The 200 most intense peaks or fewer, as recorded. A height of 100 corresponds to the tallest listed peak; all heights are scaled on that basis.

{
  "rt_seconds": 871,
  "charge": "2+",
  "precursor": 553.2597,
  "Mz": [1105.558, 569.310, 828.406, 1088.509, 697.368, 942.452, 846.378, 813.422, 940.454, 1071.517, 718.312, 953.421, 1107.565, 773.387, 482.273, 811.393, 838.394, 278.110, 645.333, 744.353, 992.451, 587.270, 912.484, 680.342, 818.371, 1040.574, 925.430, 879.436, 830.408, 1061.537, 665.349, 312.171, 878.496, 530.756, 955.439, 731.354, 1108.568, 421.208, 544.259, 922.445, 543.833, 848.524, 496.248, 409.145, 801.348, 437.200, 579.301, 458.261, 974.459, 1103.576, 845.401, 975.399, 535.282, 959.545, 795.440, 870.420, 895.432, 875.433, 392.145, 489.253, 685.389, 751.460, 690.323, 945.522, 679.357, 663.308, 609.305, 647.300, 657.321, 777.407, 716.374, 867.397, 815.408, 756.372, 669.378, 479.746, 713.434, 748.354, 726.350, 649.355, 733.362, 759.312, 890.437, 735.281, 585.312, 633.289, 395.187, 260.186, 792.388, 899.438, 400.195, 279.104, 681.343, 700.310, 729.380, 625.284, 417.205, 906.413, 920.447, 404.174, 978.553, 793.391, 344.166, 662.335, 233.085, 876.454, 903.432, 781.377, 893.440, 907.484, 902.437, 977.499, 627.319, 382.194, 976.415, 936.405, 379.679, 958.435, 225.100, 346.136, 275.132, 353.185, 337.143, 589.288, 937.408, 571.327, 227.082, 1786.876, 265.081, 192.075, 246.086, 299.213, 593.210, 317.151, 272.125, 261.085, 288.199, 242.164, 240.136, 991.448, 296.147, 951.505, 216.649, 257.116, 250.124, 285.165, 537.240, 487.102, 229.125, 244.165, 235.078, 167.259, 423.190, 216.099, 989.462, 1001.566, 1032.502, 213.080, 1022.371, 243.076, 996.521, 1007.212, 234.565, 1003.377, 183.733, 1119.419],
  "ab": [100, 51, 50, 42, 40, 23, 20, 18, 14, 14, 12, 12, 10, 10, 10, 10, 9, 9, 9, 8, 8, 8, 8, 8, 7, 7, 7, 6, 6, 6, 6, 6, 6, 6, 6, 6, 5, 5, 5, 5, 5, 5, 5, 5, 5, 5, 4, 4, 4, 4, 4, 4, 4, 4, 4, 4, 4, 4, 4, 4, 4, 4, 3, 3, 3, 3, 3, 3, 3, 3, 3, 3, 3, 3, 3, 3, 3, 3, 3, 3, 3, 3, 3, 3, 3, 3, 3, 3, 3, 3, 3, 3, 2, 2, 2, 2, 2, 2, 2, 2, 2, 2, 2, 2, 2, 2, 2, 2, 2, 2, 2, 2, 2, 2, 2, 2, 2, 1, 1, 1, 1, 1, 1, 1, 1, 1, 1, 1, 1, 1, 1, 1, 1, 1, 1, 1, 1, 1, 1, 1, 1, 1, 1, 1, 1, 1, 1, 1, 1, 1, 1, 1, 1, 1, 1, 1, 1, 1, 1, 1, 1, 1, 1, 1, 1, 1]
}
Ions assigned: 569.310 -> y_5, 828.406 -> y_7, 697.368 -> y_6, 942.452 -> y_8, 482.273 -> y_4, 811.393 -> y_7-NH3, 278.110 -> b_2, 680.342 -> y_6-NH3, 925.430 -> y_8-NH3, 312.171 -> y_2, 544.259 -> p-H2O(2+), 409.145 -> b_3, 679.357 -> y_6-H2O, 681.343 -> y_6-NH3 isotope, 261.085 -> b_2-NH3, 285.165 -> y_5(2+)
First choice: YNMQSGIHR
Posterior probability: 99%
Modifications: none
Precursor mass error: -7.8 ppm
Backbone bonds with an ion: 6 of 8
Source protein: WD repeat-containing protein 36 (WDR36, Q8NI36)
Protein positions: 465-473
Species: Homo sapiens
Observed mass: 1104.505 Da
Residues the ladder does not order: G6-I7, H8-R9

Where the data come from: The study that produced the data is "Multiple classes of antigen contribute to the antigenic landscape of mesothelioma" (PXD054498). Origin (species): Homo sapiens. Experimental condition: material: pleural effusion cells; clinical group: epithelioid malignant pleural mesothelioma; extract: HLA class I peptides (W6/32 immunoprecipitation). Measurement was carried out with no protease digestion. The experiment used Bruker Daltonics timsTOF series as its mass spectrometer.